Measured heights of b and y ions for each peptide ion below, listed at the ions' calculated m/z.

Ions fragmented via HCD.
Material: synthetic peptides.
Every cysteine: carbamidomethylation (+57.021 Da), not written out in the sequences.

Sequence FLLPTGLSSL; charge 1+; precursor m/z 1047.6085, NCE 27
132.102 1 y1
219.134 1 y2
261.160 5 b2
306.166 1 y3
374.244 3 b3
419.250 1 y4
471.297 1 b4
476.271 2 y5
572.344 2 b5
577.319 1 y6
629.366 12 b6
674.372 100 y7
742.450 15 b7
787.456 19 y8
829.482 6 b8
900.540 1 y9
916.514 3 b9

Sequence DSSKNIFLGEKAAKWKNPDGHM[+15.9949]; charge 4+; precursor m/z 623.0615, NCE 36
166.053 100 y1
203.066 27 b2
286.610 16 y5^2
303.112 15 y2
343.632 2 y6^2
360.134 35 y3
407.679 3 y7^2
418.193 13 b4
453.240 2 b8^2
466.903 5 y12^3
475.161 9 y4
500.719 2 y8^2
528.924 3 y14^3
532.236 28 b5
559.298 7 b15^3
564.766 3 y9^2
566.619 3 y15^3
572.213 71 y5
600.285 9 y10^2
601.997 18 b16^3
615.642 6 y16^3
635.803 10 y11^2
640.011 6 b17^3
645.320 54 b6
645.838 6 b12^2
686.256 24 y6
691.351 5 y18^3
699.851 6 y12^2
792.389 21 b7
792.883 18 y14^2
814.351 9 y7
838.444 4 b15^2
849.425 12 y15^2
905.473 4 b8
922.959 4 y16^2
1000.431 5 y8
1199.563 3 y10

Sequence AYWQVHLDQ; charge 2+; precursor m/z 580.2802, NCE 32
147.076 44 y1
235.108 36 b2
262.103 20 y2
375.187 11 y3
393.190 6 b6^2
421.187 11 b3
463.230 13 y7^2
512.246 99 y4
549.246 9 b4
611.315 60 y5
648.314 4 b5
739.373 52 y6
785.373 4 b6
898.457 3 b7
925.453 100 y7
1013.484 4 b8
1088.516 4 y8

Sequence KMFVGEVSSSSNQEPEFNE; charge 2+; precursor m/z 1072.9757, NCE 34
148.060 5 y1
260.143 4 b2
262.103 19 y2
407.211 7 b3
409.172 28 y3
506.280 13 b4
538.214 4 y4
563.301 3 b5
635.267 100 y5
691.324 5 b13^2
692.344 20 b6
755.846 2 b14^2
764.310 3 y6
791.412 28 b7
804.372 2 b15^2
878.444 9 b8
965.476 7 b9
1052.508 6 b10
1139.540 3 b11
1253.583 7 b12
1381.642 4 b13
1510.684 10 b14

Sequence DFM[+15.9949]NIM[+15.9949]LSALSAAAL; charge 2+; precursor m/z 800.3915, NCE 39
132.102 100 y1
203.139 85 y2
263.103 23 b2
410.138 46 b3
524.181 50 b4
637.265 76 b5
784.300 74 b6
897.384 35 b7
984.417 17 b8

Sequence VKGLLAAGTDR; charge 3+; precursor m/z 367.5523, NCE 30
175.119 36 y1
196.100 2 y3^2
228.171 3 b2
260.130 3 y5^2
285.192 3 b3
290.146 11 y2
391.194 18 y3
398.276 4 b4
448.215 100 y4
511.360 9 b5
519.252 65 y5
582.397 15 b6
590.289 22 y6
703.373 1 y7
873.479 1 y9

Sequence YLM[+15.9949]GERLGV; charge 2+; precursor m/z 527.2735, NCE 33
118.086 3 y1
175.108 5 y2
277.155 24 b2
288.192 1 y3
383.681 1 b6^2
389.200 9 y7^2
424.190 6 b3
444.293 9 y4
445.742 14 y8^2
468.734 1 b8^2
481.212 1 b4
573.336 6 y5
610.254 1 b5
630.357 93 y6
766.355 2 b6
777.392 100 y7
879.439 1 b7
890.476 13 y8
936.461 1 b8

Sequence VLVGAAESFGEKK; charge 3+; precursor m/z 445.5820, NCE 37
147.113 100 y1
213.160 71 b2
275.208 71 y2
448.230 31 y8^2
461.272 61 y4
608.340 25 y5
695.372 90 y6
824.415 52 y7
895.452 49 y8
966.489 18 y9
1023.511 79 y10

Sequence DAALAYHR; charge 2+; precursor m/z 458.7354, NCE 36
175.119 40 y1
187.071 93 b2
258.108 45 b3
273.643 5 y4^2
312.178 16 y2
330.185 5 y5^2
365.703 1 y6^2
371.193 4 b4
401.222 1 y7^2
442.230 1 b5
475.241 40 y3
546.278 100 y4
659.362 52 y5
730.399 35 y6
801.437 1 y7

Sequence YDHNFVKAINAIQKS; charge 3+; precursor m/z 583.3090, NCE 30
106.050 34 y1
234.145 93 y2
279.098 24 b2
362.203 40 y3
416.156 43 b3
452.719 10 b7^2
475.287 22 y4
486.795 17 y9^2
488.238 78 b8^2
530.199 30 b4
544.780 32 b9^2
546.325 36 y5
601.801 21 b10^2
609.864 14 y11^2
637.320 100 b11^2
660.367 74 y6
666.885 27 y12^2
677.268 67 b5
693.862 44 b12^2
735.415 27 y13^2
757.891 24 b13^2
773.452 39 y7
776.336 93 b6
792.928 11 y14^2
844.489 34 y8
904.431 17 b7
972.584 12 y9
975.468 19 b8
1088.552 8 b9
1273.632 7 b11
1386.716 4 b12